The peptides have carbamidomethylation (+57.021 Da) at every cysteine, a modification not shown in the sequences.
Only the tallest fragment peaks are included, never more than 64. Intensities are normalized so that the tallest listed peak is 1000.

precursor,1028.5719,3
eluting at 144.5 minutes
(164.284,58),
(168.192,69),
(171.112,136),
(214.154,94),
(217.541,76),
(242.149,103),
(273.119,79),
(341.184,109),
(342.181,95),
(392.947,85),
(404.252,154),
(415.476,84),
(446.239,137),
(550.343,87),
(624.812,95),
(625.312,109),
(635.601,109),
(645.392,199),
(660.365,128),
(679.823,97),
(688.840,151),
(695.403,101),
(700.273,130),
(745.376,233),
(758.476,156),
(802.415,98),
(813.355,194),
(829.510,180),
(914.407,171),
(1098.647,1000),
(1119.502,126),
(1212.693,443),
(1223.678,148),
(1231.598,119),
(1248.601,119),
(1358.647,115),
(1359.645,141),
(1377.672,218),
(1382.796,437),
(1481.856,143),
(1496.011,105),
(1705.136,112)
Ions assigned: 404.25 -> y(4), 645.39 -> y(6), 758.48 -> y(7), 829.51 -> y(8), 1098.65 -> y(11), 1212.69 -> y(12), 1382.80 -> y(14), 1481.86 -> y(15), 273.12 -> b(3), 1248.60 -> b(13), 700.27 -> b(8)-NH3, 813.36 -> b(9)-NH3, 914.41 -> b(10)-NH3, 1358.65 -> b(14)-H2O, 1359.65 -> b(14)-NH3, 171.11 -> GL internal, 214.15 -> LQ-CO internal, 242.15 -> LQ internal, 446.24 -> FGLQ internal
Candidates:
  GNTGGGCLLTFGLQILVGINPTAALIQGTVK: 90%
Molecular formula: C137H231N37O41S | Mass error: +2.9 ppm | Explained intensity: 61% | Stretches of unproven order: G1-T3, G4-L13, Q14-L16, G18-I19, P21-A23, I26-Q27, G28-K31

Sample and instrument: Taxon: Arabidopsis thaliana. Digestion: trypsin.